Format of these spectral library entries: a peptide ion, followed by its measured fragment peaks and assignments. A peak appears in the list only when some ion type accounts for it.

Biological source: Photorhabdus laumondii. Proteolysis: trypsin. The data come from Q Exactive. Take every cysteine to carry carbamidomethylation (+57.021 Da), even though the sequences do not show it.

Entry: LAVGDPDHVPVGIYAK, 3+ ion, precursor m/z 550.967
129.102 : 22 <y1-H2O>
130.086 : 13 <y1-NH3>
136.076 : 46 <imm. Y>
143.118 : 13 <int AV-CO>
147.113 : 23 <y1>
157.134 : 89 <a2>
171.113 : 8 <int AV>
185.129 : 100 <b2>
200.140 : 13 <y2-H2O>
218.152 : 18 <y2>
228.135 : 7 <int AVG>
237.137 : 7 <int HV>
272.124 : 6 <int VGD>
350.147 : 15 <int PDH>
367.237 : 6 <int PVGI>
381.213 : 29 <y3>
449.215 : 16 <int PDHV>
492.288 : 7 <y9++>
589.320 : 8 <y11-H2O++>
598.328 : 44 <y11++>
655.837 : 6 <y12++>
684.352 : 31 <y13++>
733.885 : 43 <y14++>
747.440 : 88 <y7>
769.404 : 23 <y15++>
846.510 : 17 <y8>
983.567 : 6 <y9>
1195.648 : 6 <y11>
Posterior probability: 99%

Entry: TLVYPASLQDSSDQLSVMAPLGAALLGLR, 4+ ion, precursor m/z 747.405
211.144 : 7 <int PL>
215.139 : 45 <b2>
231.116 : 3 <int VM>
242.150 : 4 <int LQ>
244.093 : 7 <int QD>
256.129 : 3 <int PAS>
268.166 : 8 <int PLG>
282.181 : 3 <int APL>
314.208 : 41 <b3>
318.148 : 5 <int SVM>
331.124 : 3 <int QDS>
339.203 : 6 <int APLG>
345.225 : 22 <y3>
389.185 : 3 <int SVMA>
410.240 : 4 <int PLGAA>
449.276 : 7 <a4>
458.309 : 17 <y4>
477.271 : 17 <b4>
490.816 : 31 <y10++>
497.270 : 5 <int PASLQ>
523.327 : 3 <int PLGAAL>
526.336 : 7 <y11++>
571.393 : 14 <y5>
612.300 : 11 <int PASLQD>
642.430 : 16 <y6>
645.363 : 5 <b6>
713.466 : 10 <y7>
732.393 : 10 <b7>
770.489 : 53 <y8>
827.469 : 4 <b8-H2O>
845.479 : 6 <b8>
883.572 : 14 <y9>
973.539 : 3 <b9>
980.626 : 100 <y10>
1051.663 : 21 <y11>
1182.703 : 20 <y12>
1281.773 : 5 <y13>
1282.795 : 3 <y13 isotope>
1368.808 : 7 <y14>
1505.723 : 3 <b14>
Posterior probability: 99%

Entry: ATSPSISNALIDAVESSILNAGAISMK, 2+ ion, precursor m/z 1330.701
185.092 : 8 <int SP>
273.120 : 7 <int SNA>
278.153 : 7 <y2>
298.213 : 9 <int ALI>
365.185 : 37 <y3>
385.209 : 11 <int SPSI>
386.203 : 10 <int ISNA>
426.199 : 8 <b5-H2O>
444.209 : 6 <b5>
478.270 : 21 <y4>
539.282 : 22 <b6-H2O>
557.298 : 9 <b6>
570.286 : 16 <int PSISNA>
606.329 : 35 <y6>
626.316 : 7 <b7-H2O>
677.365 : 28 <y7>
740.362 : 8 <b8-H2O>
758.375 : 8 <b8>
791.409 : 44 <y8>
811.394 : 13 <b9-H2O>
812.383 : 13 <b9-NH3>
829.405 : 19 <b9>
904.492 : 42 <y9>
924.480 : 15 <b10-H2O>
925.470 : 16 <b10-NH3>
942.491 : 19 <b10>
1017.578 : 14 <y10>
1037.571 : 9 <b11-H2O>
1038.553 : 8 <b11-NH3>
1055.578 : 9 <b11>
1104.614 : 19 <y11>
1191.643 : 42 <y12>
1201.143 : 12 <y24++>
1201.640 : 21 <y24++ isotope>
1223.633 : 7 <b13-H2O>
1241.628 : 7 <b13>
1303.669 : 7 <y13-NH3>
1320.685 : 61 <y13>
1419.753 : 30 <y14>
1490.790 : 40 <y15>
1605.819 : 100 <y16>
1718.905 : 65 <y17>
1831.984 : 41 <y18>
1903.035 : 16 <y19>
2017.082 : 16 <y20>
2018.053 : 18 <y20 isotope>
2104.109 : 39 <y21>
Posterior probability: 99%

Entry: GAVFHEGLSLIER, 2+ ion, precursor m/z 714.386
101.072 : 15 <a2>
110.072 : 93 <imm. H>
120.081 : 100 <imm. F>
175.119 : 38 <y1>
228.135 : 54 <b3>
417.245 : 13 <y3>
484.269 : 23 <a5>
512.263 : 25 <b5>
527.289 : 82 <y9++>
600.823 : 39 <y10++>
617.363 : 19 <y5>
641.300 : 22 <b6>
705.379 : 18 <prec-H2O++>
787.467 : 77 <y7>
916.511 : 85 <y8>
1053.570 : 60 <y9>
1200.640 : 26 <y10>
Posterior probability: 99%

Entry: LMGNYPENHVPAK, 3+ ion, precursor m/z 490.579
104.053 : 14 <imm. M>
110.072 : 5 <imm. H>
129.103 : 19 <y1-H2O>
130.087 : 9 <y1-NH3>
136.076 : 55 <imm. Y>
141.102 : 3 <int PA-CO>
147.113 : 20 <y1>
169.097 : 4 <int PA>
169.134 : 100 <int VP-CO>
172.072 : 30 <int GN>
189.069 : 4 <int MG>
197.129 : 4 <int VP>
217.137 : 68 <a2>
218.149 : 8 <y2>
227.103 : 3 <int PE>
245.132 : 12 <b2>
297.193 : 3 <y3-H2O>
303.112 : 19 <int MGN>
315.203 : 51 <y3>
335.135 : 6 <int GNY>
341.145 : 3 <int PEN>
351.177 : 5 <int NHV>
414.271 : 8 <y4>
446.238 : 38 <y8++>
478.204 : 10 <int PENH>
480.220 : 3 <int ENHV>
527.770 : 15 <y9++>
551.329 : 3 <y5>
577.273 : 41 <int PENHV>
604.789 : 7 <y11-NH3++>
613.303 : 13 <y11++>
665.375 : 5 <y6>
678.823 : 5 <y12++>
794.417 : 6 <y7>
874.444 : 4 <y8-NH3>
891.469 : 49 <y8>
1054.528 : 4 <y9>
Posterior probability: 99%

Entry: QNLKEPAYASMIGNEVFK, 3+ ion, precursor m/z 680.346
141.102 : 6 <int PA-CO>
147.113 : 14 <y1>
169.097 : 9 <int PA>
191.085 : 11 <int SM-CO>
207.113 : 7 <int AY-CO>
219.080 : 8 <int SM>
225.099 : 4 <b2-H2O>
226.082 : 6 <b2-NH3>
235.108 : 5 <int AY>
243.109 : 9 <b2>
276.171 : 7 <y2-H2O>
294.181 : 25 <y2>
301.114 : 14 <int GNE>
332.161 : 7 <int PAY>
356.194 : 7 <b3>
382.211 : 5 <b7-H2O++>
393.250 : 10 <y3>
400.183 : 11 <int GNEV>
403.199 : 8 <int PAYA>
414.197 : 6 <int IGNE>
463.740 : 7 <b8-H2O++>
472.745 : 7 <b8++>
485.267 : 8 <int NLKE>
499.257 : 5 <b9-H2O++>
508.264 : 10 <b9++>
542.775 : 16 <b10-H2O++>
551.781 : 9 <b10++>
596.305 : 13 <b5-NH3>
613.334 : 7 <b5>
636.339 : 8 <y5>
693.357 : 100 <y6>
763.412 : 5 <b7-H2O>
764.395 : 24 <b7-NH3>
781.421 : 15 <b7>
806.441 : 71 <y7>
927.457 : 13 <b8-NH3>
937.483 : 22 <y8>
944.482 : 7 <b8>
1015.521 : 5 <b9>
1024.515 : 37 <y9>
1084.539 : 8 <b10-H2O>
1095.552 : 16 <y10>
1102.560 : 7 <b10>
Posterior probability: 99%